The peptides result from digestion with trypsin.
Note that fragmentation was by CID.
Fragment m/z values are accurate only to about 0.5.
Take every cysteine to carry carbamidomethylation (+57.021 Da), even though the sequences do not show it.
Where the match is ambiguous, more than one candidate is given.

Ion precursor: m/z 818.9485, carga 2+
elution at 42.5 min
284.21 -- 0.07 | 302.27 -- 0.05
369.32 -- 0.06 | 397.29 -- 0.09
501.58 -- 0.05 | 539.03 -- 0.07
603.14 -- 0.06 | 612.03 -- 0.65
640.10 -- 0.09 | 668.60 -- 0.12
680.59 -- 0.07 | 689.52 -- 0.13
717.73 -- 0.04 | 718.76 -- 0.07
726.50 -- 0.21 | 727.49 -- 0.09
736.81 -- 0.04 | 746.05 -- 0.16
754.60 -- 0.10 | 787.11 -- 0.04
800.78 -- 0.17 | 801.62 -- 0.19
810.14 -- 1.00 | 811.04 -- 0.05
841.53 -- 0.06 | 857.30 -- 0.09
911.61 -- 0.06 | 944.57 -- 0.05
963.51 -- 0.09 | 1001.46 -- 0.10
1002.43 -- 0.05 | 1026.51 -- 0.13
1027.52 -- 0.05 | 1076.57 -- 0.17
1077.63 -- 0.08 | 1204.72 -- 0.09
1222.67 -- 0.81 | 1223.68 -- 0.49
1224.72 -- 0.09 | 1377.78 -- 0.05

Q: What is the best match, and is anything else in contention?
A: {"EATIPVGKDHTEVIK": "99%"}

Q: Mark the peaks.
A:
284.21  b3-H2O
302.27  b3
397.29  b4-H2O
612.03  y11++
640.10  b12++
668.60  y12++ or b7
689.52  b13++
726.50  y6
727.49  y6 iso1
754.60  y14++
810.14  precursor-H2O++
841.53  y7
911.61  b9
1026.51  y9
1027.52  y9 iso1
1204.72  y11-H2O
1222.67  y11
1223.68  y11 iso1
1377.78  b13